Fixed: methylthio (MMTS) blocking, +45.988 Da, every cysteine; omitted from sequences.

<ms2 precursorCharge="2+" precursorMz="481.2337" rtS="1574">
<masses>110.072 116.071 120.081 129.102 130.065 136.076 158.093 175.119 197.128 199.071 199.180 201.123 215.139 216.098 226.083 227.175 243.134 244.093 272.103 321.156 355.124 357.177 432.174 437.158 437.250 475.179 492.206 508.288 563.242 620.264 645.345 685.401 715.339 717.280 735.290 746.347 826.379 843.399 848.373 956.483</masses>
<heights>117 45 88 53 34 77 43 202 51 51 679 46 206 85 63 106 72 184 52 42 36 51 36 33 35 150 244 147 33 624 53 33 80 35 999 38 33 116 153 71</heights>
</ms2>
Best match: IIDGAPCAR, probability 0.99
Chemical formula: C39H68N12O12S2
Monoisotopic mass: 960.4521 Da
Mass error: +0.8 ppm
Intensity explained: 66%
Bond coverage: 6 of 8
From protein: Kallikrein-7 (KLK7, P49862)
Residues: 30-38
Measured neutral mass: 960.453 Da
Ion assignments: y1 (175.119) | y4 (492.206) | y5 (563.242) | y6 (620.264) | y7 (735.290) | y8 (848.373) | b2 (227.175) | y1-NH3 (158.093) | y4-NH3 (475.179) | y7-H2O (717.280) | a2 (199.180) | int. DGA (244.093) | int. IDGA (357.177)

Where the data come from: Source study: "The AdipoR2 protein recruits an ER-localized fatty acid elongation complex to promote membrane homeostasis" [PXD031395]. Species listed for the study: Caenorhabditis elegans and Homo sapiens. Conditions of this sample: strain: HEK293; material: cells; genotype: HA::AdipoR2 stable expression; extract: anti-HA immunoprecipitate; method: Q Exactive HF, HCD. Digestion protease: trypsin. Precursor fragmentation: HCD.